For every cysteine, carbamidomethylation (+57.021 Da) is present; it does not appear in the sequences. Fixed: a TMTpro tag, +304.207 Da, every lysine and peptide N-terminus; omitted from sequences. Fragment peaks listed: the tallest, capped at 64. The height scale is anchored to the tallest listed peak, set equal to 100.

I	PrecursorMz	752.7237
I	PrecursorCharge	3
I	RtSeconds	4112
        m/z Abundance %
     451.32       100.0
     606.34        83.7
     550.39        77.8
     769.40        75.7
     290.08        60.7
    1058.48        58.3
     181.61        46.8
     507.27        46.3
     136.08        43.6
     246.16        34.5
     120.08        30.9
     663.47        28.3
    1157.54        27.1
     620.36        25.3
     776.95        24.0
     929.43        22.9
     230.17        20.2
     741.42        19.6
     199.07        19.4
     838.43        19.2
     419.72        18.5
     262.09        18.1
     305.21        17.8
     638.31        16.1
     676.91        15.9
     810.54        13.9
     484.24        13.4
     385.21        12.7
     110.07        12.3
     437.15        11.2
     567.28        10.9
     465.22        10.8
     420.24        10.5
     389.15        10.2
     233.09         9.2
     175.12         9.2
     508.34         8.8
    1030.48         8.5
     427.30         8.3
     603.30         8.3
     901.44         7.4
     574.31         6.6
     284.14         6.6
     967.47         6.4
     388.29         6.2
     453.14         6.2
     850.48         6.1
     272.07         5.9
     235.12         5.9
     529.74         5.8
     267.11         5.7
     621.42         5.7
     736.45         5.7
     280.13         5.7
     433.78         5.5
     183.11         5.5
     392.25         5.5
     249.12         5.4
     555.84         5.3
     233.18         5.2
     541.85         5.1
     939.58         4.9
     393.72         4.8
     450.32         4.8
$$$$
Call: SDVYCEVCEFLVK
Confidence: near certain
Chemical formula: C88[13C]14H160N18[15N]4O30S2
Monoisotopic mass: 2255.1463 Da
Mass error: +1.3 ppm
Cleavages seen: 12 of 12
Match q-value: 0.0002
Protein match: Prosaposin (PSAP, P07602)
Location: 311-323
Neutral mass: 2255.149 Da
Explained peaks: 451.32 is y1; 550.39 is y2; 663.47 is y3; 810.54 is y4; 939.58 is y5; 392.25 is b1; 507.27 is b2; 606.34 is b3; 769.40 is b4; 929.43 is b5; 1058.48 is b6; 1157.54 is b7; 901.44 is a5; 1030.48 is a6; 262.09 is internal-CE-CO; 272.07 is internal-CE-H2O; 290.08 is internal-CE; 389.15 is internal-CEV; 437.15 is internal-CEF; 453.14 is internal-YCE; 120.08 is imm(F); 136.08 is imm(Y); 305.21 is tag ion

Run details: In terms of species, the sample is from Homo sapiens. Conditions of this sample: material: Merkel cell carcinoma cells. Peptides were produced with trypsin as the protease. Tandem mass spectra were obtained on Orbitrap Eclipse by means of HCD fragmentation.